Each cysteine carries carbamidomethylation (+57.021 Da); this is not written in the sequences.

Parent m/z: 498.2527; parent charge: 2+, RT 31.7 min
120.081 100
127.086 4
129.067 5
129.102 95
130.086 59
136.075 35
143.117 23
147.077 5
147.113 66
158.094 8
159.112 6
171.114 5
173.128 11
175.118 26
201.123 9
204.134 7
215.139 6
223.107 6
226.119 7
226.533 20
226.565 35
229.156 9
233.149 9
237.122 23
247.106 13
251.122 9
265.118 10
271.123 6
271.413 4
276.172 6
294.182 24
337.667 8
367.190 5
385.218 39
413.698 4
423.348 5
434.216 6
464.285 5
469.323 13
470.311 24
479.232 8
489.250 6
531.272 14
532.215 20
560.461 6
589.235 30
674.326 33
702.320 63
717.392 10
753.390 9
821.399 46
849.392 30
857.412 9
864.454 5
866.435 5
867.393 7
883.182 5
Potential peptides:
#1 MREDGLFK: 0.98
Chemical formula: C43H70N12O13S | Precursor mass error: +0.2 ppm | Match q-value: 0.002 | Source protein: D-lysine 5,6-aminomutase subunit alpha (CBS1_00010, A0ABX5QUD7) | Residues: 471-478 | Observed mass: 994.491 Da | Order not fixed by the main ion series: R2-D4
Peak identities: imm. F 120.081, y(1)-H2O 129.102, y(1)-NH3 130.086, y(1) 147.113, b(2)-NH3 271.123, y(2)-H2O 276.172, y(2) 294.182, y(4) 464.285, parent-H2O^2 489.250, b(4) 532.215, b(5) 589.235, a(6) 674.326, b(6) 702.320, a(7) 821.399, b(7) 849.392, y(7) 864.454

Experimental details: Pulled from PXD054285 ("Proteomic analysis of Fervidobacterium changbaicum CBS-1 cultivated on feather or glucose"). Species of origin: Fervidobacterium changbaicum. Proteins were proteolysed with trypsin. The instrument was Orbitrap Exploris 480.